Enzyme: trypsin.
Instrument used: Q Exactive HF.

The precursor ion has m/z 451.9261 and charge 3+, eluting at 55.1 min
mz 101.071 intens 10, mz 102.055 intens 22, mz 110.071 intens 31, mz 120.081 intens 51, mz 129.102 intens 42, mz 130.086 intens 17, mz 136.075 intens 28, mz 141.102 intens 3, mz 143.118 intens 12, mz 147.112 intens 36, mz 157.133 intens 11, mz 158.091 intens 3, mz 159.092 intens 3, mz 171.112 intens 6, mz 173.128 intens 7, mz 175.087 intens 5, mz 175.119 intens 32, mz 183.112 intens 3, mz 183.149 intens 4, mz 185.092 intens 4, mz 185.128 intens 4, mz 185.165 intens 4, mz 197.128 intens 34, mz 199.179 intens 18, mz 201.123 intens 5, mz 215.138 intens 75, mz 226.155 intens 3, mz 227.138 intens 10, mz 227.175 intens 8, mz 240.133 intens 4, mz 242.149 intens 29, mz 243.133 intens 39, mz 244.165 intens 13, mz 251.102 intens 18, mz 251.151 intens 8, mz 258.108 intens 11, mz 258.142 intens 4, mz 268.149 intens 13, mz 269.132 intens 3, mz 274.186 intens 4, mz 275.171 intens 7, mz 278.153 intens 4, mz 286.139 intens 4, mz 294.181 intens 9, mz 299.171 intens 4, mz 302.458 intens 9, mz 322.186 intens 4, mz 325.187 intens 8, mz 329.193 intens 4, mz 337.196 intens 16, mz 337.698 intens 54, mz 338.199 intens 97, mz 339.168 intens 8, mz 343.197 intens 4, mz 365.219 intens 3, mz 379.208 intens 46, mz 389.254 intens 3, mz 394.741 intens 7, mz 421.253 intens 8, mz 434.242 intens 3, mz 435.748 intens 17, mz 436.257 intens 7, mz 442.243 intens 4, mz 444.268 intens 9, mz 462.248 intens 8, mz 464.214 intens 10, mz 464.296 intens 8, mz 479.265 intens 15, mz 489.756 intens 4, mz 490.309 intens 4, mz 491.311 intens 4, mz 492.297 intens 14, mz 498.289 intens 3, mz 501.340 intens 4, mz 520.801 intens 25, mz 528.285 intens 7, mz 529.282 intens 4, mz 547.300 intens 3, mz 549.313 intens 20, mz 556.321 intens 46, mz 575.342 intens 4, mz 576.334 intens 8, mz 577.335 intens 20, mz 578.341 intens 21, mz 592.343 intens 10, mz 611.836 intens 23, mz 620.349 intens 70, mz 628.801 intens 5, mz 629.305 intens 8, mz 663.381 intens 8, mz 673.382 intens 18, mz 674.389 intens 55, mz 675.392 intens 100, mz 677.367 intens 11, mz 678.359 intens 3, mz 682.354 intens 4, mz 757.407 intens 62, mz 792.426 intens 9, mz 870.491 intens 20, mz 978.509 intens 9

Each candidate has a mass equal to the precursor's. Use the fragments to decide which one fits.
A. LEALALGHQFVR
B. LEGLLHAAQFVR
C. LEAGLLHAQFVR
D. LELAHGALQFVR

Candidate C. Matched b and y fragment ions: 8 for A, 8 for B, 12 for C and 6 for D.

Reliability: 0.99
Explained peaks: 101.071 = Imm-Q; 102.055 = Imm-E; 110.071 = Imm-H; 120.081 = Imm-F; 158.091 = y1-NH3; 175.119 = y1; 215.138 = a2; 242.149 = internal-AGL; 243.133 = b2; 258.108 = internal-EAG; 274.186 = y2; 322.186 = internal-LHA; 379.208 = y6++; 421.253 = y3; 435.748 = y7++; 520.801 = y9++; 549.313 = y4; 556.321 = y10++; 611.836 = y11-H2O++; 620.349 = y5; 757.407 = y6; 870.491 = y7